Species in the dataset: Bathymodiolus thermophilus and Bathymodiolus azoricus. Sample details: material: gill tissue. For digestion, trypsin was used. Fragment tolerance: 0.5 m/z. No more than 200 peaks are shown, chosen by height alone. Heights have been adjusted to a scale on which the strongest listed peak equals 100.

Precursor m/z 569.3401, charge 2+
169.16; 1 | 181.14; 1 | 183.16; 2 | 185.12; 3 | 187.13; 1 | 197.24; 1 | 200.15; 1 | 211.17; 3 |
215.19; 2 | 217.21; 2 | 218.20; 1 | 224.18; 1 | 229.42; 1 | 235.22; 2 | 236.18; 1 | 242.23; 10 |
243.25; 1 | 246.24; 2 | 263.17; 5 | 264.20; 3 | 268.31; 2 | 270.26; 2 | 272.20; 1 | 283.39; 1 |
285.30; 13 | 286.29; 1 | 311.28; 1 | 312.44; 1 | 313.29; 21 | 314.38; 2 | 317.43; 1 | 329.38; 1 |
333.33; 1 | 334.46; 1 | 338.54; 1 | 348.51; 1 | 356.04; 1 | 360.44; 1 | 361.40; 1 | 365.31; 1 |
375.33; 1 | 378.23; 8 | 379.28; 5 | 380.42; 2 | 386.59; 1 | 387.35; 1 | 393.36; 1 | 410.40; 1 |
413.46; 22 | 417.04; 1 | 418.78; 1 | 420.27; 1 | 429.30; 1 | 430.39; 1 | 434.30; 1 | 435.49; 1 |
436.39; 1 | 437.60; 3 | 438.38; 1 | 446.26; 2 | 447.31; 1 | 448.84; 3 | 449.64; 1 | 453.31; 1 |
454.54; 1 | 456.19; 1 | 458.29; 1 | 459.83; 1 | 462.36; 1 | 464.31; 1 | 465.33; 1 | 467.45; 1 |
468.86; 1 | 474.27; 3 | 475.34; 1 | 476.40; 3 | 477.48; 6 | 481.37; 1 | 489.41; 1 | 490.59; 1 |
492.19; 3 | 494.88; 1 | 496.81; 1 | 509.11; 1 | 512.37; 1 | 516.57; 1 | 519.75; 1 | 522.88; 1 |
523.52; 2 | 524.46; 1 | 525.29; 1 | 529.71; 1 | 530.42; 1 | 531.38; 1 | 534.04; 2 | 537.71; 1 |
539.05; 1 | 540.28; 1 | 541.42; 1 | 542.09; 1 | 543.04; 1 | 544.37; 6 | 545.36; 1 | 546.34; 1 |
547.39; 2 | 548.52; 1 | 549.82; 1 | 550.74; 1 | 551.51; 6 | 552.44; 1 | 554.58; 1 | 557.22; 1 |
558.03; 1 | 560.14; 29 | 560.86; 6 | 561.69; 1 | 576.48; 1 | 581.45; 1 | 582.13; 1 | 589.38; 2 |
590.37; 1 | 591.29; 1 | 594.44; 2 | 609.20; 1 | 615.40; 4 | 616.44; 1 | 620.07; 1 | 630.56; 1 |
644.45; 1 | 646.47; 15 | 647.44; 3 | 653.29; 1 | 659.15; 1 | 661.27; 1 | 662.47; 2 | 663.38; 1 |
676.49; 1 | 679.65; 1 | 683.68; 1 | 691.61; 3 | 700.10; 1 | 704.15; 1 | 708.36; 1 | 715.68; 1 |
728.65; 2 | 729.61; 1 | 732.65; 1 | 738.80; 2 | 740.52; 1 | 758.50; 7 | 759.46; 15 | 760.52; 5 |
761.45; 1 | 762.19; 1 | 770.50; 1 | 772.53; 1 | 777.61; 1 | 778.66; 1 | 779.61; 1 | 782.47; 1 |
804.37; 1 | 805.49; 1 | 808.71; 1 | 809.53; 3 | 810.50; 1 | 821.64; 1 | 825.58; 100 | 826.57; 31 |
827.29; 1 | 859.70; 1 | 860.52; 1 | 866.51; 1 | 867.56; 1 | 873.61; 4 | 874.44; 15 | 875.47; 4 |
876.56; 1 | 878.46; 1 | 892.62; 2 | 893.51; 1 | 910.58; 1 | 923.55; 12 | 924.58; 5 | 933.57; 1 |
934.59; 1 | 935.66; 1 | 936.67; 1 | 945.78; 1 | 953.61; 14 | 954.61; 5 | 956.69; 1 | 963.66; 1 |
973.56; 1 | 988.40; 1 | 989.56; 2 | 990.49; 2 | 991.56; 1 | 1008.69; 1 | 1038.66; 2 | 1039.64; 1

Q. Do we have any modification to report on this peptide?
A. No, none.

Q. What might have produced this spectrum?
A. AIGAPLANIAAR (99%)

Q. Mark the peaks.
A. 185.12 b2, 242.23 b3, 246.24 y2, 285.30 a4, 313.29 b4, 413.46 y8^2+, 448.84 y9^2+, 477.48 y10^2+, 544.37 y5, 545.36 y5 iso1, 560.14 precursor-18^2+, 594.44 b7, 615.40 y6, 616.44 y6 iso1, 825.58 y8, 826.57 y8 iso1, 874.44 b10-18, 953.61 y10, 954.61 y10 iso1

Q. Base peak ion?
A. m/z 825.58: y8, the last 8 residues (PLANIAAR), charge 1+.